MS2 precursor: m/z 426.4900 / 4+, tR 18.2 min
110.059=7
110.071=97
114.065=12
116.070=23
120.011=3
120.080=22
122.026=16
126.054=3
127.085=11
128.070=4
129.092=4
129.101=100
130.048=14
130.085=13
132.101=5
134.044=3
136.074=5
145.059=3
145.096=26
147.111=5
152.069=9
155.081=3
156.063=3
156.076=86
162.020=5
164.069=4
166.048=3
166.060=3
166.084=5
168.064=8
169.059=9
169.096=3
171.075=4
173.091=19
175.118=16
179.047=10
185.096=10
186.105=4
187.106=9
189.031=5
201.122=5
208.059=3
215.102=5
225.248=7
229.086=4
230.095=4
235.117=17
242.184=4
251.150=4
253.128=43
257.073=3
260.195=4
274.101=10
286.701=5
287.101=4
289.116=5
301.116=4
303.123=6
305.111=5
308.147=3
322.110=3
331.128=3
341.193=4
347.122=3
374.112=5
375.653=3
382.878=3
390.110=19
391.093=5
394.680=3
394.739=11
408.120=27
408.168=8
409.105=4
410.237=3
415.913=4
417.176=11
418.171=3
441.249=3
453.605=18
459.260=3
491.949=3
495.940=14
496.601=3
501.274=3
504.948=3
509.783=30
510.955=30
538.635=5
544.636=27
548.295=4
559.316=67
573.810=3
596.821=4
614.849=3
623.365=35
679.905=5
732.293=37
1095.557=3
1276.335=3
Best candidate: ATGDIKVTESEIKRR
Estimated confidence: high
Theoretical neutral mass: 1701.9373 Da
Precursor mass error: -3.8 ppm
Matched intensity: 27%
Cleavages seen: 11 of 14
Protein: V-set domain-containing T-cell activation inhibitor 1 (VTCN1, Q7Z7D3)
Position in protein: 234-248
Measured neutral mass: 1701.931 Da
Residues whose order the peaks leave open: S10-E11, I12-R14
What each peak is: 559.316 is y9(2+), 623.365 is y10(2+), 510.955 is y13(3+), 509.783 is y8(2+), 544.636 is y14(3+), 145.096 is a2, 173.091 is b2, 453.605 is y11(3+), 175.118 is y1, 394.739 is y6(2+), 274.101 is TGD internal, 679.905 is y11(2+), 286.701 is y4(2+), 415.913 is y10(3+), 459.260 is y7(2+), 155.081 is b2-H2O, 501.274 is y8-NH3(2+), 614.849 is y10-NH3(2+), 491.949 is y12(3+)

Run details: Origin (species): Homo sapiens. Sample conditions: material: urine; clinical group: healthy; extract: endogenous peptide fraction (ultrafiltrate); fraction: fraction 7-9; method: LC-MS/MS, Q Exactive. Peptides were fragmented with HCD.